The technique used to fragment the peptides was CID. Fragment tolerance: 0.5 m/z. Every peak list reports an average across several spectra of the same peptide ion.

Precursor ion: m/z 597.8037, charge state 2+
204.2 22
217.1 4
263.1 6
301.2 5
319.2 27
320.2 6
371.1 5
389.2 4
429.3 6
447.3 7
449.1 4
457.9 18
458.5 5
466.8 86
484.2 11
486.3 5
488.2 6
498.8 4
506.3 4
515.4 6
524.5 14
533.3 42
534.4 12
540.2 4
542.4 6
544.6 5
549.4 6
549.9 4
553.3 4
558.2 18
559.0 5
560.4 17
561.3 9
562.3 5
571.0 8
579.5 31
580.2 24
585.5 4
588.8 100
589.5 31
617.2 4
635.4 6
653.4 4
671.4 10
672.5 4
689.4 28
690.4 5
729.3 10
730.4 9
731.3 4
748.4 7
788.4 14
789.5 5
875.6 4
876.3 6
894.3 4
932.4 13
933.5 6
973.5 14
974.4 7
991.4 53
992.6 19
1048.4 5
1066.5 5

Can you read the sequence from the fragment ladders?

From precursor m/z 597.8037 and charge 2+, the neutral mass comes to 1193.593 Da.

Series: y; read from: C-terminus; start: water plus a proton (19.018):
y2 204.2: +185.2 = a gap that may be A + N, or G + K/Q (this step gives no order)
y3 319.2: +115.0 = D
y4 447.3: +128.1 = K/Q
y5 560.4: +113.1 = L/I
y6 689.4: +129.0 = E
y7 788.4: +99.0 = V
y8 875.6: +87.2 = S
y9 932.4: +56.8 = G
Gap from the last y ion to MH+: 262.2 = a gap that may be D + F, or D + M(+15.99), or M + M, or V + Y (this step gives no order)

b series, read from the N-terminus, starting from a proton (1.007):
b2 263.1: +262.1 = a gap that may be D + F, or D + M(+15.99), or M + M, or V + Y (this step gives no order)
b? 506.3: +243.2 = a gap that may be D + K/Q, or E + N, or G + W, or R + S (this step gives no order)
b? 635.4: +129.1 = E
b? 748.4: +113.0 = L/I
b? 991.4: +243.0 = a gap that may be D + K/Q, or E + N, or G + W, or R + S (this step gives no order)
b? 1048.4: +57.0 = G
Gap between the last b ion and the whole peptide (MH+, less water): 128.2 = K/Q

Combined: <gap 262.1>GSVEL(K/Q)DG(K/Q). These steps give only the mass of each gap. L is written for L/I.

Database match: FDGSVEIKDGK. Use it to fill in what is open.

The gap of 262.1 is FD, calculated 262.095.
Its calculated mass is 1193.593 Da, and the precursor gives 1193.593.

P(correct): 99%
Peak identities:
mz,ion
588.8,p-H2O++
466.8,y9++
991.4,b9+
689.4,y6+
319.2,y3+
204.2,y2+
992.6,b9+ iso1
457.9,y9-H2O++
560.4,y5+
524.5,y10++
973.5,b9-H2O+
788.4,y7+
932.4,y9+
671.4,y6-H2O+
748.4,b7+
447.3,y4+
263.1,b2+
542.4,y5-H2O+
635.4,b6+
933.5,y9+ iso1
488.2,b5-H2O+
301.2,y3-H2O+
690.4,y6+ iso1
1048.4,b10+
789.5,y7+ iso1
875.6,y8+
617.2,b6-H2O+
389.2,b4-H2O+
506.3,b5+